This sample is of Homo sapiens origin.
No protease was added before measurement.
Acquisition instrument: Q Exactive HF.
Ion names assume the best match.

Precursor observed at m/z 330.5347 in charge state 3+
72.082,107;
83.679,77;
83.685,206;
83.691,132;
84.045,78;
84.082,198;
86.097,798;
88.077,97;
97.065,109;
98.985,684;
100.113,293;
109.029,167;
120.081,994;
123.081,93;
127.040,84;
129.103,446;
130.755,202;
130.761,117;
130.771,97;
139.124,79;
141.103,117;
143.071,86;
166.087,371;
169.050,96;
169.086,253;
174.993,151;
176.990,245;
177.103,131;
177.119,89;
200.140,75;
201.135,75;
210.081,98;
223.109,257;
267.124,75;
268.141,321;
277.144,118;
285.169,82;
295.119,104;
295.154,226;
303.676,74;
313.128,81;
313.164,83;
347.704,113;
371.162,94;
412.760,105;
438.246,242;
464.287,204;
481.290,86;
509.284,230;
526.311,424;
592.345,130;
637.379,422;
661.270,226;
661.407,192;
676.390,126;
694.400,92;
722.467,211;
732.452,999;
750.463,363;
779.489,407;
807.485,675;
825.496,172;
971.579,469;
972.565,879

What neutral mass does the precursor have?
988.582 Da = 3 × (m/z − 1.00728).

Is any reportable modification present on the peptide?
No.

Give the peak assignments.
84.045 = Q-NH3 immonium | 84.082 = K-NH3 immonium | 86.097 = L/I immonium | 120.081 = F immonium | 166.087 = y1 | 223.109 = y2 | 268.141 = b2-NH3 | 285.169 = b2 | 412.760 = b8 2+ | 438.246 = b4-NH3 | 464.287 = y4 | 509.284 = b5-NH3 | 526.311 = b5 | 592.345 = y6 | 637.379 = b6-NH3 | 750.463 = b7-NH3 | 807.485 = b8-NH3

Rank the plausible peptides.
QRLGAKLGF (very high, 99%)

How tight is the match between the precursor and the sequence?
Using the theoretical m/z of 330.5345, one obtains an error of +0.5 ppm.

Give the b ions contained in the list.
b2, b5 and b8.